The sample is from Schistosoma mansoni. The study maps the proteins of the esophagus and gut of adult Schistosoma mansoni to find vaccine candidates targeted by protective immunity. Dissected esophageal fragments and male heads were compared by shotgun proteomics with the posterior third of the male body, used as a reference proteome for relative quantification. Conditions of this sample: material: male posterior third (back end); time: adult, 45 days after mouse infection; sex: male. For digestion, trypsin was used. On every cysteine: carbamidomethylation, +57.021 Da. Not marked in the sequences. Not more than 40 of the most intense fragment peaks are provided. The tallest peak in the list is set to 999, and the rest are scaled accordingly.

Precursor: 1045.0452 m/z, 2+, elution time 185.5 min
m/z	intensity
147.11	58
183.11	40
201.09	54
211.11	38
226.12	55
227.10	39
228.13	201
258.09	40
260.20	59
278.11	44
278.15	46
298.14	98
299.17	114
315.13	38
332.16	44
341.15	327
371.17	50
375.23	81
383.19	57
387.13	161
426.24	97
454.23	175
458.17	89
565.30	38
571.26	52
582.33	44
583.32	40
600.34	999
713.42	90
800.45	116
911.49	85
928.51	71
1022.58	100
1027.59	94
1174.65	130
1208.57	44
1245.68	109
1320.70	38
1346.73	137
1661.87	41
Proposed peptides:
1) LNAESDLTAFVQSLPQDIK, confident, 99%
Calculated monoisotopic mass: 2088.0739 Da
Precursor mass error: +0.9 ppm
Cleavages seen: 13 of 18
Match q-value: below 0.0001
Source protein: Transforming growth factor-beta-induced protein ig-h3 (A0A3Q0KT37)
Species: Schistosoma mansoni
Order taken from the database: L1-N2, S5-L7, F10-V11, P15-Q16
Annotation: 147.11: y1 | 201.09: AE internal | 211.11: b2-NH3 | 226.12: PQ internal | 228.13: b2 | 260.20: y2 | 299.17: b3 | 315.13: NAE internal | 341.15: PQD internal | 375.23: y3 | 426.24: QSLP internal | 454.23: LPQD internal | 600.34: y5 | 713.42: y6 | 800.45: y7 | 911.49: y8-NH3 | 928.51: y8 | 1174.65: y10 | 1245.68: y11 | 1346.73: y12 | 1661.87: y15